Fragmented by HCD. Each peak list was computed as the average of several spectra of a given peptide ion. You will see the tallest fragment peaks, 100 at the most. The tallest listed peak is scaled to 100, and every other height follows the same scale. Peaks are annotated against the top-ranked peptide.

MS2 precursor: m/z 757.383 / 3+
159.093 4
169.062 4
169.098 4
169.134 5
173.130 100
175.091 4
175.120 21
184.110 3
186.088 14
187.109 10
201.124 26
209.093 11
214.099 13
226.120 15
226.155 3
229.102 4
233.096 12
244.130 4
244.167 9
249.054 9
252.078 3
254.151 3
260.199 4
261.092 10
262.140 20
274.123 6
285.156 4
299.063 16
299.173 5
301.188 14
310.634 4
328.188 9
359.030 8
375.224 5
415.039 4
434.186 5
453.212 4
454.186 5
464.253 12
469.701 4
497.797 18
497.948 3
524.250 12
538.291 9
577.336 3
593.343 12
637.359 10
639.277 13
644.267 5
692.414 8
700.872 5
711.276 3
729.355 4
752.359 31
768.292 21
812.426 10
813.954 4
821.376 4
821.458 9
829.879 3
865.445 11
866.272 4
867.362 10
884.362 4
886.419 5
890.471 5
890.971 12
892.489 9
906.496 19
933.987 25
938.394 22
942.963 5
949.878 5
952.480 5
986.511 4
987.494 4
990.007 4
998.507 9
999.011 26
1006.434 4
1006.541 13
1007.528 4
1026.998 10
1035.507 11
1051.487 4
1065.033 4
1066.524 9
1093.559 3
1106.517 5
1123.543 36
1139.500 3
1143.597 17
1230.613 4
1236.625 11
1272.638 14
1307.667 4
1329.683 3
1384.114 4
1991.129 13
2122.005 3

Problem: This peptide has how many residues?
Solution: A total of 21 residues.

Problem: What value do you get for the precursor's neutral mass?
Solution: The value is 2269.127 Da, the product of (m/z − 1.00728) and 3.

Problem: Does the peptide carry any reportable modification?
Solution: Yes, the peptide has carbamidomethylation on C7.

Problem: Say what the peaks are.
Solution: 175.120 y1, 453.212 y3, 524.250 y4, 639.277 y5, 752.359 y6, 865.445 y7, 952.480 y8, 1066.524 y9, 1106.517 y10-NH3, 1123.543 y10, 1236.625 y11, 1307.667 y12

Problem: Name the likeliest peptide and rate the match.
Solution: VKHANPC[Carbamidomethyl]GVAIGNSILDAYDR
Confidence: 99%
Alternative assignments: none

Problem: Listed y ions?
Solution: y1, y3, y4, y5, y6, y7, y8, y9, y10, y11 and y12.

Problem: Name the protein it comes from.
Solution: Bifunctional purine biosynthesis protein PurH (purH, P15639), residues 286 to 306.

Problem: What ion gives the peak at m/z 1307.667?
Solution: You are looking at y12 at m/z 1307.667, which corresponds to the last 12 residues (AIGNSILDAYDR), charge 1+.